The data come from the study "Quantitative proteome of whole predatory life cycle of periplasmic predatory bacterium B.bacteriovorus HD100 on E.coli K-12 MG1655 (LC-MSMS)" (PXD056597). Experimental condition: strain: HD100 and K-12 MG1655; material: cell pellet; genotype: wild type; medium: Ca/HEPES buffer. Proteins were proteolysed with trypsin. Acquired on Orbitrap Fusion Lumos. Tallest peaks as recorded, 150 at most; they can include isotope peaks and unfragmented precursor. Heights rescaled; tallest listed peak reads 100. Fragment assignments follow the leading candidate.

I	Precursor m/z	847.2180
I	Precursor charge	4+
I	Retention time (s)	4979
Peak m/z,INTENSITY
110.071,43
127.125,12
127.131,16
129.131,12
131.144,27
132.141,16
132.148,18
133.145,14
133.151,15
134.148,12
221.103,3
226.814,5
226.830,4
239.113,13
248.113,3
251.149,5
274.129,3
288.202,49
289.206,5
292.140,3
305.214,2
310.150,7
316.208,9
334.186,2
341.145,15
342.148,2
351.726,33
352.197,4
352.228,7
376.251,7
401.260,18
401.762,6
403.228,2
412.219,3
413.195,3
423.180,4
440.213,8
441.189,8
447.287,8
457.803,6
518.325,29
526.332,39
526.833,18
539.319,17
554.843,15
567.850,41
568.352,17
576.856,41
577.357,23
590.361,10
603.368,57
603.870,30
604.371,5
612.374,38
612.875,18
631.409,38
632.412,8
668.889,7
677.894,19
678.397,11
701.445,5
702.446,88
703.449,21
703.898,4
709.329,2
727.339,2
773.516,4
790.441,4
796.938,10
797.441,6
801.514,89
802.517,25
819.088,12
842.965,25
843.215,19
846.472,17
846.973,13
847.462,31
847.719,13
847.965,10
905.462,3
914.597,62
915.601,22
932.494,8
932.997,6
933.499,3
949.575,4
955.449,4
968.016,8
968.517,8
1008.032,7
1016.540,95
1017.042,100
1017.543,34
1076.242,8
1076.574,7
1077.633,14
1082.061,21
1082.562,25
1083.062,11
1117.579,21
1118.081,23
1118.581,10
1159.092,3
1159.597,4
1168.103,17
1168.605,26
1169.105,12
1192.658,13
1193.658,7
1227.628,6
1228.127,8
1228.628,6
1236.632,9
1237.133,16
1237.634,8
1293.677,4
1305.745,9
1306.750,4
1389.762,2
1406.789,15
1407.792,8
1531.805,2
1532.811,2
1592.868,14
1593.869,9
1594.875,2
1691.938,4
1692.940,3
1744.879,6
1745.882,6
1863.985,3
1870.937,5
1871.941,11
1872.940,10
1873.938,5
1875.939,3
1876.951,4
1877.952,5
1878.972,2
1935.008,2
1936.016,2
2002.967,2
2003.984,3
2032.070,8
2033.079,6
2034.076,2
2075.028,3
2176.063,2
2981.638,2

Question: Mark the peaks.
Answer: 288.202 is y2, 403.228 is y3, 949.575 is y5, 1077.633 is y6, 539.319 is y6++, 1192.658 is y7, 1305.745 is y8, 1406.789 is y9, 703.898 is y9++, 1592.868 is y10, 796.938 is y10++, 1691.938 is y11, 1863.985 is y13, 932.494 is y13++, 1935.008 is y14, 968.016 is y14++, 2032.070 is y15, 1016.540 is y15++, 1082.061 is y16++, 1117.579 is y17++, 1168.103 is y18++, 1236.632 is y19++, 376.251 is b1, 447.287 is b2, 518.325 is b3, 631.409 is b4, 702.446 is b5, 801.514 is b6, 914.597 is b7, 526.332 is b8++, 576.856 is b9++, 612.374 is b10++, 677.894 is b11++, 1389.762 is y9-NH3, 1008.032 is y15-NH3++, 1159.092 is y18-H2O++, 1227.628 is y19-H2O++, 567.850 is b9-H2O++, 603.368 is b10-H2O++, 668.889 is b11-H2O++, 773.516 is a6, 842.965 is p-NH3++++, 221.103 is internal HT-H2O, 239.113 is internal HT, 251.149 is internal IH, 292.140 is internal HTA-H2O, 310.150 is internal HTA, 334.186 is internal IHT-H2O, 341.145 is internal PAGD, 352.197 is internal IHT, 440.213 is internal PAGDV, 441.189 is internal HTAM, 790.441 is internal DQNK[TMTpro], 110.071 is H immonium, 305.214 is cleaved tag, 127.125 is reporter, 127.131 is reporter, 129.131 is reporter, 131.144 is reporter, 132.141 is reporter, 132.148 is reporter, 133.145 is reporter, 133.151 is reporter, 134.148 is reporter, 289.206 is y2 iso1, 342.148 is internal PAGD iso1, 526.833 is b8++ iso1, 568.352 is b9-H2O++ iso1, 577.357 is b9++ iso1, 603.870 is b10-H2O++ iso1, 604.371 is b10-H2O++ iso2, 612.875 is b10++ iso1, 632.412 is b4 iso1, 678.397 is b11++ iso1, 703.449 is b5 iso1, 797.441 is y10++ iso1, 802.517 is b6 iso1, 843.215 is p-NH3++++ iso1, 915.601 is b7 iso1, 932.997 is y13++ iso1, 933.499 is y13++ iso2, 968.517 is y14++ iso1, 1017.042 is y15++ iso1, 1017.543 is y15++ iso2, 1082.562 is y16++ iso1, 1083.062 is y16++ iso2, 1118.081 is y17++ iso1, 1118.581 is y17++ iso2, 1159.597 is y18-H2O++ iso1, 1168.605 is y18++ iso1, 1169.105 is y18++ iso2, 1193.658 is y7 iso1, 1228.127 is y19-H2O++ iso1, 1228.628 is y19-H2O++ iso2, 1237.133 is y19++ iso1, 1237.634 is y19++ iso2, 1306.750 is y8 iso1, 1407.792 is y9 iso1, 1593.869 is y10 iso1, 1594.875 is y10 iso2, 1692.940 is y11 iso1, 1936.016 is y14 iso1, 2033.079 is y15 iso1, 2034.076 is y15 iso2

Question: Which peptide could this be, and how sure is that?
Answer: [TMTpro]-AAAIAVIHTAMPAGDVWTIDQNK[TMTpro]DLR
Assignment confidence: near certain, 99%
Not ruled out: none

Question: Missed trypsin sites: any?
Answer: Yes, 1; the enzyme did not cut after K23.